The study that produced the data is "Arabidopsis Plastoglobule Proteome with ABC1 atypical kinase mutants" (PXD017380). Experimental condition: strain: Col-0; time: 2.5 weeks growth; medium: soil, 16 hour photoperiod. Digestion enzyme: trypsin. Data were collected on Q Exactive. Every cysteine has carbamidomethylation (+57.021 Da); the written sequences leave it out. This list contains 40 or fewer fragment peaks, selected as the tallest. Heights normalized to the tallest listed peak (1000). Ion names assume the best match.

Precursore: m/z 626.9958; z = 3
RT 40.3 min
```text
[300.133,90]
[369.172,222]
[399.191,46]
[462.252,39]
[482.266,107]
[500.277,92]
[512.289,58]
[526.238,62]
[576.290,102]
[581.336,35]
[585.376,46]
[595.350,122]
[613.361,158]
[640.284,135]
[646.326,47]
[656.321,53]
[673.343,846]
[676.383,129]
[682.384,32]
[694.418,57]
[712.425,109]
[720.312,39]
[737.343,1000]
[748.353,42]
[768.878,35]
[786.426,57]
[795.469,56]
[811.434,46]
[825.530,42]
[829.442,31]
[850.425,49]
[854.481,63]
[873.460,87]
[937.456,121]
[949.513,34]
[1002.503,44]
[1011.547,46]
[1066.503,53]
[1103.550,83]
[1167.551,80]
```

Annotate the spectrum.
369.172 y6++, 482.266 b5-H2O+, 500.277 b5+, 526.238 y4+, 576.290 y5-CH4SO+, 595.350 b6-H2O+, 613.361 b6+, 640.284 y5+, 673.343 y6-CH4SO+, 694.418 b7-H2O+, 712.425 b7+, 720.312 y6-NH3+, 737.343 y6+, 786.426 y7-CH4SO+, 795.469 b8-H2O+, 850.425 y7+, 873.460 y8-CH4SO+, 937.456 y8+, 1002.503 y9-CH4SO+, 1011.547 b10-H2O+, 1066.503 y9+, 1103.550 y10-CH4SO+, 1167.551 y10+

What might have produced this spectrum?
TVIEGLVTESLPNGM[Oxidation]FR
Assignment confidence: 99%

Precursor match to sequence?
Against the calculated m/z of 626.9925, the error is +5.2 ppm.

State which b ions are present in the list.
b5, b6 and b7.